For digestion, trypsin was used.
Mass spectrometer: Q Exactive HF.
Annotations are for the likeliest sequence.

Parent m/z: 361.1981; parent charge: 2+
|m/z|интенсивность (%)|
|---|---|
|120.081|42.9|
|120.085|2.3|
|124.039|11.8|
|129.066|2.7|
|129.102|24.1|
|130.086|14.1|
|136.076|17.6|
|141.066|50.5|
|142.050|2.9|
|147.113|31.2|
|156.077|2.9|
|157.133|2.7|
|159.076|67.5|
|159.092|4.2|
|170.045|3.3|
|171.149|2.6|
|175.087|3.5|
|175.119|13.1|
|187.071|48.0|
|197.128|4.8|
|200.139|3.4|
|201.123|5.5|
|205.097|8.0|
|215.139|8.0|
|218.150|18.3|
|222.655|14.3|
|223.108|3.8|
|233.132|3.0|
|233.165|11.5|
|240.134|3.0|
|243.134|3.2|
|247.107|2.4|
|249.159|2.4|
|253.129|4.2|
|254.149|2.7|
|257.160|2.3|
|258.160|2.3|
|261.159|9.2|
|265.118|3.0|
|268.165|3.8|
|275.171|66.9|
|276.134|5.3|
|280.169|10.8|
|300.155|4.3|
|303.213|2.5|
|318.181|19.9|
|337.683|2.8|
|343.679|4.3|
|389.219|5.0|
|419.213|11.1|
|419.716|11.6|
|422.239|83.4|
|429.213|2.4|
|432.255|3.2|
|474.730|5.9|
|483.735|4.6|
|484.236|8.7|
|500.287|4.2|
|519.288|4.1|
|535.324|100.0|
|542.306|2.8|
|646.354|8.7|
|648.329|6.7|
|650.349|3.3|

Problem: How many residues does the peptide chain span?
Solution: The peptide is 7 residues long.

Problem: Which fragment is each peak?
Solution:
immonium F	120.081
GA internal	129.066
y1-H2O	129.102
y1-NH3	130.086
y1	147.113
a2	159.076
b2	187.071
y2-H2O	200.139
y2-NH3	201.123
FG internal	205.097
EL-CO internal	215.139
y2	218.150
LF-CO internal	233.165
EL internal	243.134
y3-H2O	257.160
LF internal	261.159
y5^2	268.165
y3	275.171
FGA internal	276.134
b3	300.155
LFG internal	318.181
LFGA internal	389.219
y4	422.239
b4-H2O	429.213
y5	535.324
y6-H2O	646.354

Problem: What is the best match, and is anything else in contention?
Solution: GELFGAK 99%

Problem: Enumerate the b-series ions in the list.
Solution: b2 and b3.

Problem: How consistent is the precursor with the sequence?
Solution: m/z calculated: 361.1976. Resulting error: +1.4 ppm.

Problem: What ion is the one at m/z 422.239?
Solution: The ion y4 accounts for m/z 422.239: the last 4 residues (FGAK), charge 1+.